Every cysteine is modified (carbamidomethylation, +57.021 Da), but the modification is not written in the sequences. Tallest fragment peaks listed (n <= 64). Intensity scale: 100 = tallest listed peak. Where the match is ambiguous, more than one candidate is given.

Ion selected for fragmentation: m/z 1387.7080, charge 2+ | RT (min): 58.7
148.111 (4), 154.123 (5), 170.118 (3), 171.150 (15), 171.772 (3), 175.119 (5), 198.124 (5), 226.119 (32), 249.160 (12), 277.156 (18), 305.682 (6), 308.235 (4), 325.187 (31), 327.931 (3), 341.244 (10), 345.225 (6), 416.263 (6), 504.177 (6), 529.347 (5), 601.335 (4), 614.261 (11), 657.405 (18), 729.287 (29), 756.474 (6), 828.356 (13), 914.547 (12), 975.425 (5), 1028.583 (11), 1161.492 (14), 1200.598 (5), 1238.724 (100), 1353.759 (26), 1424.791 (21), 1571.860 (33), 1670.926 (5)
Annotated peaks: y1 at 175.119 | internal PQ-CO at 198.124 | internal PQ at 226.119 | a2 at 249.160 | b2 at 277.156 | internal VPQ at 325.187 | y3 at 345.225 | y4 at 416.263 | internal VCED at 504.177 | y5 at 529.347 | b5 at 601.335 | internal PQVCE at 614.261 | y6 at 657.405 | internal PQVCED at 729.287 | y7 at 756.474 | y9 at 914.547 | y10 at 1028.583 | y12 at 1238.724 | y13 at 1353.759 | y14 at 1424.791 | y15 at 1571.860 | y16 at 1670.926
Top candidate: IYVPQVCEDVFADPLNSAVQLAGLR, almost certain
Share of listed intensity explained: 82%; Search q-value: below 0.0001; Protein's organism: Mus musculus; Measured neutral mass: 2773.401 Da

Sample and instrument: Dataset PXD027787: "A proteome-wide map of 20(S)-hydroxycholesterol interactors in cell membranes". Organism(s): Mus musculus. Sample conditions: strain: NIH3T3; material: cell lysate; extract: biotinylated 20(S)-hydroxycholesterol probe pulldown. The proteins underwent trypsin digestion. The spectra were recorded with HCD fragmentation.